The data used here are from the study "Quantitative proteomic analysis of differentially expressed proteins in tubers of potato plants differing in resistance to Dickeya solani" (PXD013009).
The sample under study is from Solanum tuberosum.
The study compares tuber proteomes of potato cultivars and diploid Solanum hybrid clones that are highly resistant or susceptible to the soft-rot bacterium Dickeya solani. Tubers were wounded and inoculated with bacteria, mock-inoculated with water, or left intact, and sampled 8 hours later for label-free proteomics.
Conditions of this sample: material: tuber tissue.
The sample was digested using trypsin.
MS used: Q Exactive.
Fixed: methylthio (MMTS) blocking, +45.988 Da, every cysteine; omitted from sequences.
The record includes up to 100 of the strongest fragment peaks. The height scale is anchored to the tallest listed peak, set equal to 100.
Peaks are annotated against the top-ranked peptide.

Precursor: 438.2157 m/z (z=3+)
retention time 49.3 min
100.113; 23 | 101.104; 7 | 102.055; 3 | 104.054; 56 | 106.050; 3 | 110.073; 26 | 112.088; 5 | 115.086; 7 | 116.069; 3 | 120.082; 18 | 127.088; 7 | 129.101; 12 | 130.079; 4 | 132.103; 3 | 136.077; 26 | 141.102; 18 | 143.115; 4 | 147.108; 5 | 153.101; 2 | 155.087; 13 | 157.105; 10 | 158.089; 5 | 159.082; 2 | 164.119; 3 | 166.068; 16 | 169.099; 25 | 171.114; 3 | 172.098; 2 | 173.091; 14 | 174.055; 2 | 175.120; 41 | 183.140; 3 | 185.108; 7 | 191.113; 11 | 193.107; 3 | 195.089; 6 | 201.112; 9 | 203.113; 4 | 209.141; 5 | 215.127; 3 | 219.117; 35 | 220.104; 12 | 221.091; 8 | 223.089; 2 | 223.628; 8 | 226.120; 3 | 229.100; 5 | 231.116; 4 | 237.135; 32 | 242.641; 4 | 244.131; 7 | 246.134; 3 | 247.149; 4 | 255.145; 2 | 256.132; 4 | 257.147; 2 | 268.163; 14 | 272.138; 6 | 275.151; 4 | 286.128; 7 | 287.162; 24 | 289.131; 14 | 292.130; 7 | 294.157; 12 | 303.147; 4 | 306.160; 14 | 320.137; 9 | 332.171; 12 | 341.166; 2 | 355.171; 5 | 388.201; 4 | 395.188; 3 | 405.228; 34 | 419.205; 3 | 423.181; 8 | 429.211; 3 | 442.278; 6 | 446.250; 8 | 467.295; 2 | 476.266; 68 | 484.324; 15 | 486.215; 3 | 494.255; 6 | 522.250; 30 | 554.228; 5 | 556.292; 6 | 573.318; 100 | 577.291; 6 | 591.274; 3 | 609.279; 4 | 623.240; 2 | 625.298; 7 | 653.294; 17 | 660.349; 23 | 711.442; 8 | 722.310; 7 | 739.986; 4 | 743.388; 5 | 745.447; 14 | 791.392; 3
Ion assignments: 175.120: y1; 306.160: y2; 405.228: y3; 476.266: y4; 573.318: y5; 287.162: y5^2; 660.349: y6; 791.392: y7; 237.135: b2; 294.157: b3; 522.250: b5; 653.294: b6; 289.131: y2-17; 388.201: y3-17; 556.292: y5-17; 722.310: b7-18; 209.141: a2; 494.255: a5; 625.298: a6; 141.102: int. PA-28; 169.099: int. PA; 171.114: int. AV; 195.089: int. HG; 229.100: int. PM; 231.116: int. VM; 256.132: int. SPA; 423.181: int. HGPM; 104.054: imm M; 110.073: imm H; 112.088: imm R-17
Rank 1: VHGPMMSPAVMR (firm)
Modifications: none | Elemental formula: C55H93N17O14S3 | Measured neutral mass: 1311.625 Da | Residues whose order the peaks leave open: V1-H2, P4-M5